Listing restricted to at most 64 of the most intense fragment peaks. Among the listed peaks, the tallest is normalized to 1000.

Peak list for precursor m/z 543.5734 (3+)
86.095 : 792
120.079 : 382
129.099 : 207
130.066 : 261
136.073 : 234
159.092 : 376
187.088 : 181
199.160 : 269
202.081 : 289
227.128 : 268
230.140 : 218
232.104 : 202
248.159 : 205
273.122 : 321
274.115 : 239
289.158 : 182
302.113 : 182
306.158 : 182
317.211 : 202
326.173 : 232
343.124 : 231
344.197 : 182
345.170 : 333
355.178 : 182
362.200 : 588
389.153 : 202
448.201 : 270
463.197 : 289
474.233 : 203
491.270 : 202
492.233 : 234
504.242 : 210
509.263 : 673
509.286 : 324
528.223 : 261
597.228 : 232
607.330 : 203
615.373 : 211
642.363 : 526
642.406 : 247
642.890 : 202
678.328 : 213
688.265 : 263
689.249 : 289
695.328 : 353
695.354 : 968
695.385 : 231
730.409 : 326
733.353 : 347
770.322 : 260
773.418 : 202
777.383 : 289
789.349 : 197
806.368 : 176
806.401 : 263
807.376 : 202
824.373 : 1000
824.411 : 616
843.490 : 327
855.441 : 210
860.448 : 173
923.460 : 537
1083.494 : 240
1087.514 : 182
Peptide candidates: {"NSASWC(+57.02)VEWFNTK": 0.99}
Chemical formula: C73H101N19O22S
Mass error: -6.5 ppm
Protein match: E3 ubiquitin/ISG15 ligase TRIM25 (TRIM25, Q14258)
Residues: 545-557
Protein's organism: Homo sapiens
Neutral mass: 1627.698 Da
Order not shown by the fragments: N1-S2, S4-W5, V7-E8, T12-K13
Peaks accounted for: 120.079 is Imm-F, 159.092 is Imm-W, 202.081 is b2, 248.159 is y2, 273.122 is b3, 343.124 is b4-17, 344.197 is y3-18, 345.170 is y3-17, 362.200 is y3, 463.197 is internal EWF, 491.270 is y4-18, 509.263 is y4, 528.223 is b5-18, 678.328 is y5-17, 695.354 is y5, 806.368 is y6-18, 807.376 is y6-17, 923.460 is y7, 1083.494 is y8

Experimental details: This one is from Homo sapiens. Deep one-shot shotgun proteome profiling of an adult human dermal fibroblast cell line using a two-meter monolithic silica C18 capillary column without prefractionation. Triplicate measurements were merged to build a customised protein database for a project on iPS cells. The proteins had been digested by trypsin. These spectra were measured on TripleTOF 5600.